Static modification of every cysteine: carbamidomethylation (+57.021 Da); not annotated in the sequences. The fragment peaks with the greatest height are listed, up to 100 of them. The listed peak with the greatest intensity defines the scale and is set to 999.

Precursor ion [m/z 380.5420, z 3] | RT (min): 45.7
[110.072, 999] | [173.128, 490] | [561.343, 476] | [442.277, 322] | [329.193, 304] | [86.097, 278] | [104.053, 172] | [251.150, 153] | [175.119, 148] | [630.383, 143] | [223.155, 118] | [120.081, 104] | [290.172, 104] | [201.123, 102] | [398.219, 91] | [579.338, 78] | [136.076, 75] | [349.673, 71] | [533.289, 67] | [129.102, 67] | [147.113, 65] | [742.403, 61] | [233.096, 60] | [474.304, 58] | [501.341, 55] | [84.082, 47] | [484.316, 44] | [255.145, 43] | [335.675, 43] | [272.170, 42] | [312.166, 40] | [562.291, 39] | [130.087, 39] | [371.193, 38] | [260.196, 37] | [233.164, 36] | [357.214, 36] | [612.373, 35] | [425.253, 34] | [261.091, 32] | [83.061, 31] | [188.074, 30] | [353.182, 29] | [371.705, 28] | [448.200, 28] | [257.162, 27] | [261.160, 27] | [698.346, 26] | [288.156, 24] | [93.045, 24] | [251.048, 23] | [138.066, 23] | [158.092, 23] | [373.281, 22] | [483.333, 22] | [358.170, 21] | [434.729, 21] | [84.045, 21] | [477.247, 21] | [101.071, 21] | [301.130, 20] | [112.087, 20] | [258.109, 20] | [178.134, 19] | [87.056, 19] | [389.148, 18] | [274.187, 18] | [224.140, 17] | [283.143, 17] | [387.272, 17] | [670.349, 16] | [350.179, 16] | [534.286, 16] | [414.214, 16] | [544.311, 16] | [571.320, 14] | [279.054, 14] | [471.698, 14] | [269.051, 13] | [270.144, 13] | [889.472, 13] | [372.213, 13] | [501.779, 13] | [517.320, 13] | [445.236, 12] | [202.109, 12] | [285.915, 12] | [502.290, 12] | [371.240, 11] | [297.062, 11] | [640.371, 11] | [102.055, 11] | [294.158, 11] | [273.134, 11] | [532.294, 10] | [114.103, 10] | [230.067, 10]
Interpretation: HLFYHLGPR
How sure: firm
Chemical formula: C55H78N16O11
Theoretical neutral mass: 1138.6036 Da
Mass error: +0.5 ppm
Share of listed intensity explained: 54%
Cleavages seen: 8 of 8
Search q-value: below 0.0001
Species: Bacillus atrophaeus
Residues whose order the peaks leave open: none
Matched peaks: H immonium (110.072), y_4 (442.277), y_3 (329.193), L/I immonium (86.097), b_2 (251.150), y_1 (175.119), a_2 (223.155), F immonium (120.081), y_5++ (290.172), b_3 (398.219), y_5 (579.338), Y immonium (136.076), b_5++ (349.673), y_6 (742.403), y_2-NH3 (255.145), y_2 (272.170), y_3-NH3 (312.166), int LF-CO (233.164), y_4-NH3 (425.253), y_6++ (371.705), int FYH (448.200), int LF (261.160), b_5 (698.346), y_1-NH3 (158.092), b_7++ (434.729), int YH (301.130), R-NH3 immonium (112.087), a_5 (670.349), int YHL (414.214), y_7 (889.472), y_8++ (501.779), y_7++ (445.236), int YH-CO (273.134)

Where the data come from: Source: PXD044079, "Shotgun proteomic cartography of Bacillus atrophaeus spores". The specimen is from Bacillus atrophaeus ATCC 9372. Conditions of this sample: strain: ATCC 9372; material: spores; extract: SDS-PAGE single band, trypsin digest. Protease used: trypsin. Run on Q Exactive HF.